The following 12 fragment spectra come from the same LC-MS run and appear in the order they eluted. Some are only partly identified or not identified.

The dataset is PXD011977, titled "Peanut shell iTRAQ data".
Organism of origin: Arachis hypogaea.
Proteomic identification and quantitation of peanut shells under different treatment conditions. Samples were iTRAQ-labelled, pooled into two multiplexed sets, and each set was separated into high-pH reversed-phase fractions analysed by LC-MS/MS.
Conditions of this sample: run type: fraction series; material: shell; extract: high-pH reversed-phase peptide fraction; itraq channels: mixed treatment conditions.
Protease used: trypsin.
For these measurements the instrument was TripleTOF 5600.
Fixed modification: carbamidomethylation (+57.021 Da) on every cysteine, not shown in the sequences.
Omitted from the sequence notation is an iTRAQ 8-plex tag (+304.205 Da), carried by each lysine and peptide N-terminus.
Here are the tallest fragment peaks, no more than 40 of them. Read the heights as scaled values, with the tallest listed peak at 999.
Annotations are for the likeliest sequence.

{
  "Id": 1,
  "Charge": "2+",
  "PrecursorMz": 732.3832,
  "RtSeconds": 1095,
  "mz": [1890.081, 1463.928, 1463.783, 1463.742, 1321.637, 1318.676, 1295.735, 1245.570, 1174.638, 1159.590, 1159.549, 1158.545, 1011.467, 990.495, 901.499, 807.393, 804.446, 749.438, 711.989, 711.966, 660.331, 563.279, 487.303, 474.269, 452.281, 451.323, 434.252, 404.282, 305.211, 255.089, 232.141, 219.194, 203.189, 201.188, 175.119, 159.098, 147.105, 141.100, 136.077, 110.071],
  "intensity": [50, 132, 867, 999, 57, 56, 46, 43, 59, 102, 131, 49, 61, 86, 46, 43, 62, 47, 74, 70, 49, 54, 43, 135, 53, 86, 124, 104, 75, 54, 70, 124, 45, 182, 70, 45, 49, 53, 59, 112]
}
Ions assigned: y1 +R = 175.119, y2 +G = 232.141, y4 +LE = 474.269, y6 +AD = 660.331, b1 +E = 434.252, b4 +EIQ = 804.446, b6 +AD = 990.495, tag ion = 305.211
Leading candidate: EEIQADLEGR
Chance of being right: 0.80

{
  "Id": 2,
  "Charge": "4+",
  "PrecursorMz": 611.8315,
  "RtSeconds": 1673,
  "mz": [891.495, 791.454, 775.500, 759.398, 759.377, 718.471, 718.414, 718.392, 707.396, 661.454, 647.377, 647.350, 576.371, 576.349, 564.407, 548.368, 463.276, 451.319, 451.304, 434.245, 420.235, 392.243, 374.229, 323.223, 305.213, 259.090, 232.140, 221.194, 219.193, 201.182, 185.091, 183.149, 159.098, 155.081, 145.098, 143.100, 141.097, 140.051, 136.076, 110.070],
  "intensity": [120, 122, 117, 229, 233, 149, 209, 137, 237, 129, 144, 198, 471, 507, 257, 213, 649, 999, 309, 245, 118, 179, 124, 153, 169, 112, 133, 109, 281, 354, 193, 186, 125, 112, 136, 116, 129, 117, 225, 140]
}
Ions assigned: y1 +K = 451.319, y2 +I = 564.407, y3 +P = 661.454, y4 +G = 718.471, b1 +S = 392.243, b2 +A = 463.276, b3 +I = 576.371, b4 +M = 707.396, y12-H2O(2+) = 759.398, b6-H2O = 891.495, a3 = 548.368, int. GP = 155.081, tag ion = 305.213
Leading candidate: SAIMTTATTLDNSN[+0.9840]GPIK
Chance of being right: 0.75
Competing matches: SAIMTTATTLDN[+0.9840]SNGPIK, 0.15

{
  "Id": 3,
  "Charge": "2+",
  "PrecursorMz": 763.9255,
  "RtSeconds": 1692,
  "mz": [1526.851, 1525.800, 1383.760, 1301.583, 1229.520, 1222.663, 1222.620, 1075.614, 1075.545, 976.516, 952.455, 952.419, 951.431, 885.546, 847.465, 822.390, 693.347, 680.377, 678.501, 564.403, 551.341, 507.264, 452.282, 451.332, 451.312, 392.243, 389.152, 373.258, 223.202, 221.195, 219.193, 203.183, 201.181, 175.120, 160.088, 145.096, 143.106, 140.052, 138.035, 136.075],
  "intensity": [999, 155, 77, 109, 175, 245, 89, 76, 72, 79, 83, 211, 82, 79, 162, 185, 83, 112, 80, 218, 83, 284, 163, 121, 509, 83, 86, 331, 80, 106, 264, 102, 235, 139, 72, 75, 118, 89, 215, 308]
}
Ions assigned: y1 +R = 175.120, y3 +VV = 373.258, y7 = 847.465, y8 +E = 976.516, b1 +F = 452.282, b2 +V = 551.341, precursor = 1526.851, Y immonium = 136.075
Leading candidate: FVEPVYN[+0.9840]VVR
Chance of being right: 0.95

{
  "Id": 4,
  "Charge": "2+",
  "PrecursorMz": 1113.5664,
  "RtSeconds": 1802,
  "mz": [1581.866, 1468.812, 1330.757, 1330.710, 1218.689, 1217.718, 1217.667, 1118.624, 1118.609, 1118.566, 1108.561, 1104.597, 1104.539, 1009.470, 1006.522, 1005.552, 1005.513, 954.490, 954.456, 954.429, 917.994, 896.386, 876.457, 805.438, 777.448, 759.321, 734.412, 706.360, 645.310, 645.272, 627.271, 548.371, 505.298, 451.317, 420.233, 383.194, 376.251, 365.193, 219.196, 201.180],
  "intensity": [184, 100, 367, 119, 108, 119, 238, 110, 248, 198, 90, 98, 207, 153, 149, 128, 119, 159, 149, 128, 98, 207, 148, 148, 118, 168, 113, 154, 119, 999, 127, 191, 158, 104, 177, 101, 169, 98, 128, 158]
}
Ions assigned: y6 = 645.272, y7 +N = 759.321, y8 +H = 896.386, y9 +I = 1009.470, b1 +A = 376.251, b2 +E = 505.298, b4 +SN = 706.360, b5 +V = 805.438, b6 +A = 876.457, b7 +E = 1005.513, b8 +L = 1118.609, b9 +V = 1217.667, b10 +I = 1330.757, b11(2+) +H = 734.412, b12 +N = 1581.866, b15(2+) +PGV = 917.994, y6-H2O = 627.271, a5 = 777.448, precursor-H2O(2+) = 1104.539, int. IHN = 365.193, int. PGVE = 383.194, b7 iso1 = 1006.522
Leading candidate: AESNVAELVIHNPGVEED
Chance of being right: 0.99

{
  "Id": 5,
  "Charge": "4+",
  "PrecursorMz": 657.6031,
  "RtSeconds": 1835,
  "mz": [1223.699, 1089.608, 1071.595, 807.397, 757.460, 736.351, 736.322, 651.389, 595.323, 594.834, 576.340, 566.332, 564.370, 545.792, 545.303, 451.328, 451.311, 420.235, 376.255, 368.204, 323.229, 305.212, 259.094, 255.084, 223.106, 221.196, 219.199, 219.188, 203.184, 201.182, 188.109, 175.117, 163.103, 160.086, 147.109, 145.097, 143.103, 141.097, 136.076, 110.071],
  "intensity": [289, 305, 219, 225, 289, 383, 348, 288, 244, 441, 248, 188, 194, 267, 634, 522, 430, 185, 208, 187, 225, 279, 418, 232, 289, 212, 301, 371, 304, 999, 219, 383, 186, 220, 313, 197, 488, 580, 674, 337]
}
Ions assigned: y1 +R = 175.117, y7 = 757.460, y12 = 1223.699, b5 = 736.351, tag ion = 305.212
Leading candidate: SDGDGVPAGSQQPGVNVAELVVAR via the M+1 peak
Chance of being right: 0.50

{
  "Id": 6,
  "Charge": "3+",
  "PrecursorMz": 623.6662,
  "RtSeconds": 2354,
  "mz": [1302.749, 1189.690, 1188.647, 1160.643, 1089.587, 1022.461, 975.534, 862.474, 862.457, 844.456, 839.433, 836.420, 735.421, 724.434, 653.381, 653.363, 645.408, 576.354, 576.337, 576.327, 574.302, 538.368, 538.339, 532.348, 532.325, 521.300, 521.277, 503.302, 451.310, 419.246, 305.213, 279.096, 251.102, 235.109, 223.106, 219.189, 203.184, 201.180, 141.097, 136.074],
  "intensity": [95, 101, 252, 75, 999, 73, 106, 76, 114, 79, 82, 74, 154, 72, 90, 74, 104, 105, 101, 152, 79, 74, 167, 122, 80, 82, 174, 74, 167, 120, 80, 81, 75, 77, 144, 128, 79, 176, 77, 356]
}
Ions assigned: y6 = 574.302, b2 +TN[+0.9840] = 521.277, tag ion = 305.213
Leading candidate: TN[+0.9840]FLSALSGVGSSPAR
Chance of being right: 0.35

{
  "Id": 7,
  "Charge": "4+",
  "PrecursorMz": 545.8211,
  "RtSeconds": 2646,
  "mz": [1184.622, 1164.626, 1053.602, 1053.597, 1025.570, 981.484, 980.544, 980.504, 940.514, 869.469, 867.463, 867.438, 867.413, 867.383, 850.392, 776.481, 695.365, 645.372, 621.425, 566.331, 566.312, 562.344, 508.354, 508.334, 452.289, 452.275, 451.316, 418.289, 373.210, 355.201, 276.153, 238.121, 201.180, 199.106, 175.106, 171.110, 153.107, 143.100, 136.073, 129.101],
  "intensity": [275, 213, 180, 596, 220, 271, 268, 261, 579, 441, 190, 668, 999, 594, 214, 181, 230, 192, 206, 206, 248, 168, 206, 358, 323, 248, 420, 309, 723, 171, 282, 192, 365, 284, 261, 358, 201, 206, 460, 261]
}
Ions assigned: y1 +K = 451.316, y2 +G = 508.334, y3 +L = 621.425, b1 +L = 418.289, b5 = 869.469, b6 +A = 940.514, b7 +I = 1053.597, b8 +M = 1184.622, Y immonium = 136.073
Leading candidate: LHAQN[+0.9840]AIMLYVLGK
Chance of being right: 0.75
Competing matches: LHAQ[+0.9840]NAIMLYVLGK, 0.20
Positional isomers that this scan does not fully resolve.

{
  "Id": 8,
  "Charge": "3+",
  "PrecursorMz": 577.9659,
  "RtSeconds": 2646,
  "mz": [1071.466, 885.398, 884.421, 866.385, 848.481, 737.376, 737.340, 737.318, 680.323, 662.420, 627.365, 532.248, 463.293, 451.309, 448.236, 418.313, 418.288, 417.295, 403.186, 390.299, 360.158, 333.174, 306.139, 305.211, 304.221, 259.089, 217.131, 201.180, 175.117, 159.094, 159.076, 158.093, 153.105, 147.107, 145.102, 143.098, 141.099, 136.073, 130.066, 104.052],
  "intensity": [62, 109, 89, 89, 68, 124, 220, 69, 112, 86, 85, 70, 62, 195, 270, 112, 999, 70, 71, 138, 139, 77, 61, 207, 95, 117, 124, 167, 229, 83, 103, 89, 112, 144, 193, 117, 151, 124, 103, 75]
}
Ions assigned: y1 +R = 175.117, y4 +AMA = 448.236, y6 +TM = 680.323, y7 +G = 737.340, y8 +F = 884.421, b3 +LPF = 662.420, b5 +N[+0.9840]A = 848.481, y1-NH3 = 158.093, y8-H2O = 866.385, a1 = 390.299, int. PFN[+0.9840] = 360.158, M immonium = 104.052, tag ion = 305.211
Leading candidate: LPFN[+0.9840]AFGTMAMAR
Chance of being right: 0.95

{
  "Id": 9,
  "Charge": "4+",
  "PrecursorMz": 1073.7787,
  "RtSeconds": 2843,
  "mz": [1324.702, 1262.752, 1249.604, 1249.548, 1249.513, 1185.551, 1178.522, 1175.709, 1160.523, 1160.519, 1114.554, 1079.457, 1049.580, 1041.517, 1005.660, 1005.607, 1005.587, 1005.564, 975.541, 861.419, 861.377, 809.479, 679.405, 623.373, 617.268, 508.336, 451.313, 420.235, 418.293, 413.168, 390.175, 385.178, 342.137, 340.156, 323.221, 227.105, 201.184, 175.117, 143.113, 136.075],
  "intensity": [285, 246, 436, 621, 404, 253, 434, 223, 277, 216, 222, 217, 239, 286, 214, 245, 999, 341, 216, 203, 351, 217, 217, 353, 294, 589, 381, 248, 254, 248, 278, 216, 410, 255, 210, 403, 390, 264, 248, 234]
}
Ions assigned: y1 +K = 451.313, y2 +G = 508.336, y3 +N[+0.9840] = 623.373, y5 +SV = 809.479, y7 +PV = 1005.587, y9 +GL = 1175.709, b1 +D = 420.235, b4 +M[+15.9949]YM = 861.377, b6 +MS = 1079.457, b7 +V = 1178.522, b8 +A = 1249.548, b7-H2O = 1160.519, b8-CH4SO = 1185.551, int. PE = 227.105, int. APED = 413.168, Y immonium = 136.075
Leading candidate: DM[+15.9949]YMMSVAPEDAPNQPEYVEIGIESGLPVSVN[+0.9840]GK
Chance of being right: 0.55
Competing matches: DMYM[+15.9949]MSVAPEDAPNQPEYVEIGIESGLPVSVN[+0.9840]GK, 0.35
Positional isomers that this scan does not fully resolve.

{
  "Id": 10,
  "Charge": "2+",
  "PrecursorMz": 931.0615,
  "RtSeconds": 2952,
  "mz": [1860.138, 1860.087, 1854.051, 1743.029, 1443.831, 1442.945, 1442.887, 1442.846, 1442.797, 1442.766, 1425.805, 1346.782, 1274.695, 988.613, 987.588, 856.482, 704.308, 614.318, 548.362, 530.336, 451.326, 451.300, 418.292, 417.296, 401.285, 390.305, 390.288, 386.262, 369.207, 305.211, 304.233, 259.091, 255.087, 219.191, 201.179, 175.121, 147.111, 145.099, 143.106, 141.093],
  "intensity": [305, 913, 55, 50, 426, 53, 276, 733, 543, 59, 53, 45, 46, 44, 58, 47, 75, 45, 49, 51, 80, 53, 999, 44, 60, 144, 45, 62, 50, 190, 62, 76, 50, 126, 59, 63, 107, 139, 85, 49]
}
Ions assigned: y1 +R = 175.121, y3 +LL = 401.285, y4 +E = 530.336, y9 = 987.588, y14 = 1442.846, b1 +I = 418.292, y14-NH3 = 1425.805, a1 = 390.305
Leading candidate: IPASTVASVSIELLR via the M+1 peak
Chance of being right: 0.70

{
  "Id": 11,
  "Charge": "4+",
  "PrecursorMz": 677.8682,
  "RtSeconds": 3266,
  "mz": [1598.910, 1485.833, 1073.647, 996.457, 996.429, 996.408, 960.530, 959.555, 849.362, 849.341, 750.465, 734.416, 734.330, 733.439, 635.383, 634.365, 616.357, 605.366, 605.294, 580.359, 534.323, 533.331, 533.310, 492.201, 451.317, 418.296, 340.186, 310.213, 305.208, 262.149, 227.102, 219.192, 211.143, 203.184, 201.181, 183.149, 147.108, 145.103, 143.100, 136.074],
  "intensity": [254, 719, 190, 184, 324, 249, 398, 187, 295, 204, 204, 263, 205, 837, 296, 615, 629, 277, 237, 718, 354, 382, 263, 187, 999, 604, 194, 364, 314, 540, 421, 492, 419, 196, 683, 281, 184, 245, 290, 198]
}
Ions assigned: y2 +SR = 262.149, y4 +DD = 492.201, y5 +L = 605.294, y6 +E = 734.330, y7 +D = 849.362, y8 +F = 996.429, b1 +I = 418.296, b5(2+) = 605.366, b7 +FE = 1485.833, b8 +L = 1598.910, b7-H2O(2+) = 734.416
Leading candidate: ITKEEFELIFDELDDSR via the M+1 peak
Chance of being right: 0.90

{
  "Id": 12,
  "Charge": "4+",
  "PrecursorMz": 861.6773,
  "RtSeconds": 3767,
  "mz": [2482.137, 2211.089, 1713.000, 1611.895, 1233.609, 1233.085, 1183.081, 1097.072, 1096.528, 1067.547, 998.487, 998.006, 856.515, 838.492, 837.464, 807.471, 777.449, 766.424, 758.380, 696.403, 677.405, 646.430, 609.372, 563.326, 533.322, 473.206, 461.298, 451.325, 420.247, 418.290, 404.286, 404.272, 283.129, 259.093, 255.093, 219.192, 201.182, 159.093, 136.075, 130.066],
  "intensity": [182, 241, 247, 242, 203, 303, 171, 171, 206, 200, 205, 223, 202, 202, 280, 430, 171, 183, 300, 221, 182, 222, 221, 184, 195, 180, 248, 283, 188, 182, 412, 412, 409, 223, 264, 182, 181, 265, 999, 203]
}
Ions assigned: y1 +K = 451.325, y17 = 2211.089, b1 +I = 418.290, b5 = 837.464, y2-NH3 = 563.326, Y immonium = 136.075, W immonium = 159.093
Leading candidate: IFSNASGSYSSNINLAVENSSWNDEK via the M+2 peak
Chance of being right: 0.10
Competing matches: IFSNASGSYSSN[+0.9840]INLAVENSSWNDEK via the M+1 peak, 0.05; IFSNASGSYSSNIN[+0.9840]LAVENSSWNDEK via the M+1 peak, 0.05; IFSNASGSYSSNINLAVEN[+0.9840]SSWNDEK via the M+1 peak, 0.05
A deamidated peptide is hard to tell from a heavier isotope of the unmodified one.